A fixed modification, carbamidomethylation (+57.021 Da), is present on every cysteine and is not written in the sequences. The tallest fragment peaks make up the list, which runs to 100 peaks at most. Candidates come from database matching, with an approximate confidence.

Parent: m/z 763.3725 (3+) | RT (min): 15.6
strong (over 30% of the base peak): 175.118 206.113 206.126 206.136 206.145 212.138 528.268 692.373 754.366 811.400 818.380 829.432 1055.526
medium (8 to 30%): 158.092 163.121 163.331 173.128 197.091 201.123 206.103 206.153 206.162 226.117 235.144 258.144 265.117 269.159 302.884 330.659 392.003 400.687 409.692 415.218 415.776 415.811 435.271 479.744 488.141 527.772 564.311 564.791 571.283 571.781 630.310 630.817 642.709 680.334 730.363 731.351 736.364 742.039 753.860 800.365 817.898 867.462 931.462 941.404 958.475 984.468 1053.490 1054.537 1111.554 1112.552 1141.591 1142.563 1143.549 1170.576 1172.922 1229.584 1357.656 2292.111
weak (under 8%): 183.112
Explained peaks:
158.092 → y1-NH3
175.118 → y1
330.659 → b5^2+
400.687 → b7-H2O^2+
409.692 → b7^2+
415.218 → y6^2+
435.271 → y3
479.744 → y7^2+
528.268 → y8^2+
564.311 → y4
571.781 → y9^2+
692.373 → y5
731.351 → b6
742.039 → parent-CH4SO^3+
800.365 → b7-H2O
818.380 → b7
829.432 → y6
867.462 → b8-CH4SO
931.462 → b8
958.475 → y7
1055.526 → y8
1142.563 → y9
1229.584 → y10
1357.656 → y11
Suggested sequence: IRENM(+15.99)ASLQSSPQ(+0.98)HQELFR
Posterior probability: 99%
PTMs: oxidation on M5 and deamidation on Q13 | Chemical formula: C96H154N30O33S | Theoretical neutral mass: 2287.1015 Da | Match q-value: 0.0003 | Species: Mus musculus | Measured neutral mass: 2287.096 Da | Order not fixed by the main ion series: I1-M5, L17-F18

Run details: The sample analysed here came from Mus musculus. The sample: genotype: wild type; treatment: anti-DBT antibody pull-down. Protein cleavage by trypsin. The instrument was Q Exactive, and the fragmentation method was HCD.